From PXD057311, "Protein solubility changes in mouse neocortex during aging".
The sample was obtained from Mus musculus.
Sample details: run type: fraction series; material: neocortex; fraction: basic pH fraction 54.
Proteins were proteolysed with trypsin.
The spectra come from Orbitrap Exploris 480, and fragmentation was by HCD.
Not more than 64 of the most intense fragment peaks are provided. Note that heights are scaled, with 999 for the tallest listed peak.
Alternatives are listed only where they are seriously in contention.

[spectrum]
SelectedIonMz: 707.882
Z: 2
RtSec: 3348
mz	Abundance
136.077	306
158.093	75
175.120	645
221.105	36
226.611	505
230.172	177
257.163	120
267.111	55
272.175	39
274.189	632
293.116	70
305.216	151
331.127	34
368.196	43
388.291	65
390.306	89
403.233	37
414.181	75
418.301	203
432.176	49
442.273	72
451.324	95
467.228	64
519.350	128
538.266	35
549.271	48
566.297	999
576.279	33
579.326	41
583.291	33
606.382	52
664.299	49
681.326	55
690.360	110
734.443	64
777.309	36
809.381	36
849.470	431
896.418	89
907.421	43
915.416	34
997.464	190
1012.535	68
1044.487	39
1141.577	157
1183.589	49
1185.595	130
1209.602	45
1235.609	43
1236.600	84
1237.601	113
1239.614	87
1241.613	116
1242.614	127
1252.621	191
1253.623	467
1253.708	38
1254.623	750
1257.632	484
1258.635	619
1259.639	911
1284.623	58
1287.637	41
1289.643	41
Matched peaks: 566.30 [y4]; 175.12 [y1]; 274.19 [y2]; 849.47 [b5]; 136.08 [imm(Y)]; 418.30 [b1]; 997.46 [y8]; 1141.58 [b7]; 305.22 [whole tag]; 519.35 [b2]; 257.16 [y2-NH3]; 896.42 [y7]; 390.31 [a1]; 158.09 [y1-NH3]; 293.12 [int. YE]; 1012.54 [b6]; 734.44 [b4]; 681.33 [y5]; 606.38 [b3]; 432.18 [int. TSQD]; 664.30 [y5-NH3]; 549.27 [y4-NH3]; 403.23 [y3]; 809.38 [y6]; 331.13 [int. SQD]
Assignment: [TMTpro]-LTSQDYEVR, probability 0.99
Mods: a TMTpro tag on the N-terminus; Chemical formula: C55[13C]7H100N14[15N]2O21; Theoretical neutral mass: 1413.7424 Da; Intensity explained: 44%; Neutral mass: 1413.749 Da